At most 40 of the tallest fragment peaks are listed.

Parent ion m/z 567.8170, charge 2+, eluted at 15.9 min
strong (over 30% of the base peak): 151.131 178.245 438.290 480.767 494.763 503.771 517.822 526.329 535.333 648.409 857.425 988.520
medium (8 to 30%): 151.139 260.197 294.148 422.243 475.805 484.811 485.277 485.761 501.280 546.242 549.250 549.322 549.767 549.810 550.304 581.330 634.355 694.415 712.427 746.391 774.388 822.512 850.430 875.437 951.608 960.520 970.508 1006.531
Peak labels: 260.197: y(2) +LK | 634.355: y(5) +SWT | 850.430: y(7) +SE | 1006.531: y(8) +R | 503.771: y(8)(2+) | 501.280: b(4) | 774.388: b(6) +SW | 875.437: b(7) +T | 988.520: b(8) +L | 494.763: b(8)(2+) | 857.425: b(7)-H2O | 970.508: b(8)-H2O | 485.761: b(8)-H2O(2+) | 746.391: a(6) | 960.520: a(8)
Potential peptides: {"KRSESWTLK": "firm, 99%"}
Molecular formula: C50H83N15O15
Error: +0.1 ppm
Bond coverage: 6 of 8
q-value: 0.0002

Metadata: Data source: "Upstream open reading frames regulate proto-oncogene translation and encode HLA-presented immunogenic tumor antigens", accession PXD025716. The specimen is from Homo sapiens. The sample: material: CD34-enriched hematopoietic progenitor cells from mobilized blood; clinical group: benign (no hematological malignancy); extract: HLA class I peptides (W6/32 immunoaffinity); method: nano-LC-MS/MS, Orbitrap Fusion Lumos, CID, positive. The peptides were measured without protease digestion. Ions fragmented via CID.